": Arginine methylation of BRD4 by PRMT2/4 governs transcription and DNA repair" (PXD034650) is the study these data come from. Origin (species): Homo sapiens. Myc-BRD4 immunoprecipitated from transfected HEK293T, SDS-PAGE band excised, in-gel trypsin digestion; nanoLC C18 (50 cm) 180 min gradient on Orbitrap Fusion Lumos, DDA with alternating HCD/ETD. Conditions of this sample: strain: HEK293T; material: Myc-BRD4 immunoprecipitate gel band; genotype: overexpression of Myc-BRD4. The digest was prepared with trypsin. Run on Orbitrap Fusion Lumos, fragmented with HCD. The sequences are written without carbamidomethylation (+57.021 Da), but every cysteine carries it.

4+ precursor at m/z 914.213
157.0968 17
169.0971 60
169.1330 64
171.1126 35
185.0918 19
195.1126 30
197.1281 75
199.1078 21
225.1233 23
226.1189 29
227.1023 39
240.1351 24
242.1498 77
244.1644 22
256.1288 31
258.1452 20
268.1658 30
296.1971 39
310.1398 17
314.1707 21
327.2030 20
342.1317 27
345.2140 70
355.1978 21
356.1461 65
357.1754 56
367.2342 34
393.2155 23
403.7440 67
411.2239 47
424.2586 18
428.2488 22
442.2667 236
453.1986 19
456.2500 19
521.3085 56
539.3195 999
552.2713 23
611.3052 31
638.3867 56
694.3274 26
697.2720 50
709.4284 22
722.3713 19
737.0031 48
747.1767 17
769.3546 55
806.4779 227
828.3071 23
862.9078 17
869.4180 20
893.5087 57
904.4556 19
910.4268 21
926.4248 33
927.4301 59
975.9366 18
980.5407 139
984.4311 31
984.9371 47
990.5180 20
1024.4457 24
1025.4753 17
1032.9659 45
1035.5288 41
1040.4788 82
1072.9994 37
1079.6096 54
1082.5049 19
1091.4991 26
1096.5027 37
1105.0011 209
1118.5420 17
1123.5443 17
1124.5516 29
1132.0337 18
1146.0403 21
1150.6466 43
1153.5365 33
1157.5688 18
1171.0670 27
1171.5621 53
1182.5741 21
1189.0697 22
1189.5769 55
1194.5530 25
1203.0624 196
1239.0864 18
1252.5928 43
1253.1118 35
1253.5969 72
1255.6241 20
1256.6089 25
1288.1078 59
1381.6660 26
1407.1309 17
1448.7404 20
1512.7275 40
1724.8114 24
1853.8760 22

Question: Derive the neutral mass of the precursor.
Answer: 3652.823 Da, i.e. (m/z − 1.00728) × 4.

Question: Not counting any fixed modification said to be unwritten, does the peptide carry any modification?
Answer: Yes, record oxidation on M7.

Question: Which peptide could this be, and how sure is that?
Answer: LQDVFEM(ox)RFAKMPDEPEEPVVAVSSPAVPPPTK [probable, 95%]

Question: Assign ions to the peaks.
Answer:
345.2140,y3
442.2667,y4
539.3195,y5
638.3867,y6
709.4284,y7
806.4779,y8
403.7440,y8++
893.5087,y9
980.5407,y10
1079.6096,y11
1150.6466,y12
242.1498,b2
357.1754,b3
456.2500,b4
1253.5969,b10
1512.7275,b12
1724.8114,b14
862.9078,b14++
927.4301,b15++
1040.4788,b17++
1105.0011,b18++
737.0031,b18+++
1153.5365,b19++
769.3546,b19+++
1203.0624,b20++
1252.5928,b21++
1288.1078,b22++
327.2030,y3-H2O
424.2586,y4-H2O
521.3085,y5-H2O
225.1233,b2-NH3
1448.7404,b12-CH4SO
1194.5530,b20-NH3++
428.2488,a4
157.0968,internal-SP-CO
169.0971,internal-PA
169.1330,internal-PV-CO
171.1126,internal-VA
185.0918,internal-SP
195.1126,internal-PP
197.1281,internal-PV
199.1078,internal-PT
227.1023,internal-EP
240.1351,internal-AVS-H2O
256.1288,internal-SPA
258.1452,internal-AVS
268.1658,internal-PAV
296.1971,internal-PVV
342.1317,internal-PDE
355.1978,internal-SPAV
356.1461,internal-EPE
367.2342,internal-PVVA
393.2155,internal-PPPT
453.1986,internal-PEEP
697.2720,internal-PDEPEE

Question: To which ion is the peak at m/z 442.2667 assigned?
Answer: m/z: 442.2667 | Ion: y4 | Description: the last 4 residues (PPTK), charge 1+